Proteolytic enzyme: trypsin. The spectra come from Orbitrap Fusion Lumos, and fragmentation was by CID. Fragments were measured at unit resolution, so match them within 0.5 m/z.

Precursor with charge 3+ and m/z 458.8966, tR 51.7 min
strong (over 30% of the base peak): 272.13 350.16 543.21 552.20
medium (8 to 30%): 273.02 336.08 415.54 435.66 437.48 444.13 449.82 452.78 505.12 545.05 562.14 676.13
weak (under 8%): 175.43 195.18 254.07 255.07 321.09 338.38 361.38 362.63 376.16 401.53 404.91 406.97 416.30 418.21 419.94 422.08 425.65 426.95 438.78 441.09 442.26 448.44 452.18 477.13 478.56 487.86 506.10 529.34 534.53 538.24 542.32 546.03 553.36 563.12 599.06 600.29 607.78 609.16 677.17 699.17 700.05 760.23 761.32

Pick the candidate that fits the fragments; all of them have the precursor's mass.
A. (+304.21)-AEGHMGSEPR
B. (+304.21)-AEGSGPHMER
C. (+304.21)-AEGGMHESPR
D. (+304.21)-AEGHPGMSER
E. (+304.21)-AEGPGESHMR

A, i.e. (+304.21)-AEGHMGSEPR. Per candidate, the matched b and y ions number 18 for A, 7 for B, 11 for C, 12 for D and 7 for E.

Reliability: confident
Ions assigned: y2 = 272.13; y5 = 545.05; y6 = 676.13; y8^2 = 435.66; b2 = 505.12; b3 = 562.14; b4 = 699.17; b4^2 = 350.16; b5^2 = 415.54; b6^2 = 444.13; b8^2 = 552.20; b7-H2O^2 = 478.56; b8-H2O^2 = 543.21; parent-H2O^3 = 452.78; b2 13C = 506.10; y5 13C = 546.03; b3 13C = 563.12; y6 13C = 677.17; b4 13C = 700.05